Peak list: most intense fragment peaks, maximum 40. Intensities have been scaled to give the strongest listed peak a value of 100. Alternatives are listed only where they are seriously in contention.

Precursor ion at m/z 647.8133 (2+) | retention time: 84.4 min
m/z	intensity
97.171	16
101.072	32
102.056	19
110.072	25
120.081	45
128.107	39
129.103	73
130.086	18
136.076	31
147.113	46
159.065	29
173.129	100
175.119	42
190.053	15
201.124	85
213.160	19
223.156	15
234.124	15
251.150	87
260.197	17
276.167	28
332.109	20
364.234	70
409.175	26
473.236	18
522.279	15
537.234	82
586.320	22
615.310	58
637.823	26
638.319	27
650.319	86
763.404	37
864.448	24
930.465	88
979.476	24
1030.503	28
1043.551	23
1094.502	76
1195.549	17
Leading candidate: VTDDTLLGAM[Oxidation]DK [0.99]
Modified residues: oxidation on M10 | Molecular formula: C53H91N13O22S | Calculated mass: 1293.6122 Da | Precursor mass error: -0.1 ppm | Cleavages seen: 9 of 11 | Protein: Unconventional myosin ID (Myo31DF, Q23978)
Ions assigned: y1-18 = 129.103, y1-17 = 130.086, y1 = 147.113, a2 = 173.129, b2 = 201.124, internal-TDD = 332.109, y3 = 409.175, y5-64 = 473.236, y5 = 537.234, y6-64 = 586.320, y6 = 650.319, y7 = 763.404, y8 = 864.448, y9 = 979.476, y10-64 = 1030.503, y10 = 1094.502, y11 = 1195.549

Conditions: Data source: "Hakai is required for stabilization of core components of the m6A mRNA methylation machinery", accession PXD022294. The sample was taken from Drosophila melanogaster. Conditions of this sample: strain: S2R+; material: cells; genotype: control knockdown (lacZ dsRNA). enzyme=trypsin. Instrument and fragmentation method: Q Exactive Plus, HCD.